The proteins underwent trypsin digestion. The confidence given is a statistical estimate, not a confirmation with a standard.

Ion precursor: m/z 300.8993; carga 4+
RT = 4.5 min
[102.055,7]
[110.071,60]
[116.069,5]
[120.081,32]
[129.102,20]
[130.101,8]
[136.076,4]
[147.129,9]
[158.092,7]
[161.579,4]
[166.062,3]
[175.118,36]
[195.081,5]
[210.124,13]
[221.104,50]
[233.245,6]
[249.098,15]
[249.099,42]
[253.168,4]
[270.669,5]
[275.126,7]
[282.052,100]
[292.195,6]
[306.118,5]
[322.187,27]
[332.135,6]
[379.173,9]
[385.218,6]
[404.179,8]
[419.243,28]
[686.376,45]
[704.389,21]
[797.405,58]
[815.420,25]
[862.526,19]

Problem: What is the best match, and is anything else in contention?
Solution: EHTEERPFR, near certain, 98%

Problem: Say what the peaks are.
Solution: 102.055 -> a1, 110.071 -> imm H, 120.081 -> imm F, 158.092 -> y1-NH3, 175.118 -> y1, 210.124 -> y3^2+, 249.098 -> b2-H2O, 249.099 -> b4^2+, 322.187 -> y2, 419.243 -> y3, 686.376 -> y5-H2O, 704.389 -> y5, 815.420 -> y6-H2O